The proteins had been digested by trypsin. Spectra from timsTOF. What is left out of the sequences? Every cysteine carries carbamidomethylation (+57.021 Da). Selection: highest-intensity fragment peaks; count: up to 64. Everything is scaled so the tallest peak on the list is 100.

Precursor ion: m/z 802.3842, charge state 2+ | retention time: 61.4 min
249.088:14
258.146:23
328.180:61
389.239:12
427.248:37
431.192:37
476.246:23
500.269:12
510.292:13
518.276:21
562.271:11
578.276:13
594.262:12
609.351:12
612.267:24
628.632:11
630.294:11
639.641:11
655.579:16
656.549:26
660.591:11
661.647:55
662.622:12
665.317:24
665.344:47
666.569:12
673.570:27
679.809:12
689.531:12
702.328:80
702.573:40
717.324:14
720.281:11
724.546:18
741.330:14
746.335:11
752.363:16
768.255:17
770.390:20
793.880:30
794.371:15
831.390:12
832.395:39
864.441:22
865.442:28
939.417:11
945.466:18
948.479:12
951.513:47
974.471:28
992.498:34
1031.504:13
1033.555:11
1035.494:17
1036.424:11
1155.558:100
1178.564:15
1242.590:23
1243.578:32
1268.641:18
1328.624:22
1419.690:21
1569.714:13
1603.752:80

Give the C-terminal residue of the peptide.
K, that is, lysine.

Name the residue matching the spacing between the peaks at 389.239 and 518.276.
Here the gap is 129.037, a match for glutamate (E) with its residue mass of 129.043.

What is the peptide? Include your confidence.
#1 M(+15.99)TSLYQQAFEIEK (confident, 99%)

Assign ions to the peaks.
b2+ (249.09), y2-H2O+ (258.15), y3+ (389.24), b4-H2O+ (431.19), y4-H2O+ (500.27), y4+ (518.28), y9++ (578.28), b5-H2O+ (594.26), b5+ (612.27), y5+ (665.34), precursor-NH3++ (793.88), y7+ (864.44), b8+ (939.42), y8-H2O+ (974.47), y8+ (992.50), y9+ (1155.56), y10+ (1268.64), b11+ (1328.62), precursor+ (1603.75)

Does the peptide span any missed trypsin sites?
It has none.

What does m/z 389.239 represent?
m/z 389.239, ion y3+, the last 3 residues (IEK), charge 1+.